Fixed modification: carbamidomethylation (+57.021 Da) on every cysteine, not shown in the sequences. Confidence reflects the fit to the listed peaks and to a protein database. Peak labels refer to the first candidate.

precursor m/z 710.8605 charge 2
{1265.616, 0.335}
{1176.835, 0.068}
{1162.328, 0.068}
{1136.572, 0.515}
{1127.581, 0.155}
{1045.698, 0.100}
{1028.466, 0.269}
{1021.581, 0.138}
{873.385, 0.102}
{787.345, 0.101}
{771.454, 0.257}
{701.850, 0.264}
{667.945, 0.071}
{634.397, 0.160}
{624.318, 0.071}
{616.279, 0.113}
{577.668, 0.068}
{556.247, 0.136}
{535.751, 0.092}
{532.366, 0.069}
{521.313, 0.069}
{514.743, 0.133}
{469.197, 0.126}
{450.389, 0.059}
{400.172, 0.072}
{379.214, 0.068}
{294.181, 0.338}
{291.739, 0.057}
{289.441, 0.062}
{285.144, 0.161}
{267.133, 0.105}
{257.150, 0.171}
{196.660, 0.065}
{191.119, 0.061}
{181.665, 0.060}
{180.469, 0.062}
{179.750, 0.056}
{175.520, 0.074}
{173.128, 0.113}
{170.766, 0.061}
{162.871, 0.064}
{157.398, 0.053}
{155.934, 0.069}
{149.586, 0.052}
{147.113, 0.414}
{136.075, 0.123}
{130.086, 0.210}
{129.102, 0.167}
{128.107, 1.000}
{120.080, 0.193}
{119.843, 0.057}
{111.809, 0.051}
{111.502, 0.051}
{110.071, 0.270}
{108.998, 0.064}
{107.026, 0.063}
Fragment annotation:
immonium H: 110.07
immonium F: 120.08
a1+: 128.11
y1-H2O+: 129.10
y1-NH3+: 130.09
immonium Y: 136.08
y1+: 147.11
a2+: 257.15
b2-H2O+: 267.13
b2+: 285.14
y2+: 294.18
b3+: 400.17
b4-H2O+: 469.20
b8++: 514.74
y4+: 521.31
y5+: 634.40
precursor-H2O++: 701.85
y6+: 771.45
b8+: 1028.47
y9+: 1136.57
y10+: 1265.62
First choice: [Acetyl]-LEDSYHLQVFK
Assignment confidence: 99%
PTMs: acetylation on the N-terminus
Molecular formula: C66H97N15O20
Calculated mass: 1419.7034 Da
Matched intensity: 67%
Bond coverage: 9 of 10
Observed mass: 1419.706 Da

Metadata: Sample source (organism): Homo sapiens. Enzyme: trypsin. MS/MS fragmentation: HCD.